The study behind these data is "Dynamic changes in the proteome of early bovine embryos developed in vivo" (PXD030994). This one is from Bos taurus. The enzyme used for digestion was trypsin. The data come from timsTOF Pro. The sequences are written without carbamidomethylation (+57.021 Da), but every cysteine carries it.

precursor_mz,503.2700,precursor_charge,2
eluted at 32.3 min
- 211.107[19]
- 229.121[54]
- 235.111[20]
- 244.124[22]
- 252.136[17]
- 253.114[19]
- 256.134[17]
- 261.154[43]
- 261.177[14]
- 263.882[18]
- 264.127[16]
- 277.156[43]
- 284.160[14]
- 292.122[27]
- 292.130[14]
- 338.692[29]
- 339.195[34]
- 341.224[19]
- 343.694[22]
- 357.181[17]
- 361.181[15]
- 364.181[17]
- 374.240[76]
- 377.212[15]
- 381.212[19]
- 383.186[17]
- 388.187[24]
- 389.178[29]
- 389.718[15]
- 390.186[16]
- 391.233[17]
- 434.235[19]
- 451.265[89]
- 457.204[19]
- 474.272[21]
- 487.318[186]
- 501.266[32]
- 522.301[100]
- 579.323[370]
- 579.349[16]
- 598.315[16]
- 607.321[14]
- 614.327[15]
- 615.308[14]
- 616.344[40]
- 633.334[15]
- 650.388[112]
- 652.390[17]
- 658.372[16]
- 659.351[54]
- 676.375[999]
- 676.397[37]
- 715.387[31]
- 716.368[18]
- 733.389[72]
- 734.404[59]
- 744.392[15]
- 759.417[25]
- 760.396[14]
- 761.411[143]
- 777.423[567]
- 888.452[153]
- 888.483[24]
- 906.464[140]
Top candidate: VETPGAYLR
Assignment confidence: near certain
Could also be: none close
Mods: none | Precursor error: -3.6 ppm | Intensity explained: 65% | Bonds covered: 6 of 8 | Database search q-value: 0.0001 | Species: Bos taurus
Peak identities: 451.265 y3, 522.301 y4, 579.323 y5, 676.375 y6, 338.692 y6^2+, 777.423 y7, 906.464 y8, 229.121 b2, 434.235 y3-NH3, 659.351 y6-NH3, 759.417 y7-H2O, 760.396 y7-NH3, 888.452 y8-H2O, 211.107 b2-H2O, 277.156 int(YL), 292.130 int(GAY), 389.178 int(PGAY)